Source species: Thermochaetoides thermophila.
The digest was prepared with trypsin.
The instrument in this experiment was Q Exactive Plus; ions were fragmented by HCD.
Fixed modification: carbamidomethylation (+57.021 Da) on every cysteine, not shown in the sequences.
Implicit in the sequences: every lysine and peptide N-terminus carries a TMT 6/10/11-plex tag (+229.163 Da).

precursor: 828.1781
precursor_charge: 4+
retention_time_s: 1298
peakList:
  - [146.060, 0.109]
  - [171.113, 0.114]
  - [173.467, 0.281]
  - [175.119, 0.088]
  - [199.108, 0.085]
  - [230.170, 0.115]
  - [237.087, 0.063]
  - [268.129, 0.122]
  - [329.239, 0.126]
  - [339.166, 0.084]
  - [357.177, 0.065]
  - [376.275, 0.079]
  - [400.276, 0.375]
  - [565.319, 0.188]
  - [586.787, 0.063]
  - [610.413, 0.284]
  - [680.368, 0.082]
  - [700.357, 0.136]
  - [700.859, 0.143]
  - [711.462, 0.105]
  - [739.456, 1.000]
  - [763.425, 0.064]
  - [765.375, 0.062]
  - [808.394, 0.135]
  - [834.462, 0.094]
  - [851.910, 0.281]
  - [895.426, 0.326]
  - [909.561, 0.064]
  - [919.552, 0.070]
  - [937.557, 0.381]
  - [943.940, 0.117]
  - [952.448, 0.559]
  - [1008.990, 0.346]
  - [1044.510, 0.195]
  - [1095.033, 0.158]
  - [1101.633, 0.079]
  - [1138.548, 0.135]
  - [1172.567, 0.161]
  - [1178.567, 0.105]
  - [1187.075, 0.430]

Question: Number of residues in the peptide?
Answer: The peptide has 30 residues.

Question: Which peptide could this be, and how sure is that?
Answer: VAPLEPTPSTALNSSSEARPPSQQGTSTNR
P(correct): 0.99
Runners-up: none close

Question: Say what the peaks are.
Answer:
internal PT-CO 171.113
y(1) 175.119
internal PT 199.108
whole tag 230.170
b(1) 329.239
internal PSTA 357.177
b(2) 400.276
y(11)^2 586.787
b(4) 610.413
y(13)^2 700.357
y(13)^2 isotope 700.859
a(5) 711.462
b(5) 739.456
y(15)^2 808.394
y(16)^2 851.910
y(17)^2 895.426
a(7) 909.561
b(7)-H2O 919.552
b(7) 937.557
y(18)-NH3^2 943.940
y(18)^2 952.448
y(19)^2 1008.990
y(20)^2 1044.510
y(21)^2 1095.033
y(22)^2 1138.548
y(11) 1172.567
y(23)-NH3^2 1178.567
y(23)^2 1187.075

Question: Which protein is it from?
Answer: Uncharacterized protein (CTHT_0051490, G0SDE4, Chaetomium thermophilum), residues 2 to 31.

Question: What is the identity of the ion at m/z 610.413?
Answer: The ion at m/z 610.413 is b(4), corresponding to the first 4 residues (VAPL), charge 1+.

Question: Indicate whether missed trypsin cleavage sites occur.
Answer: None were missed.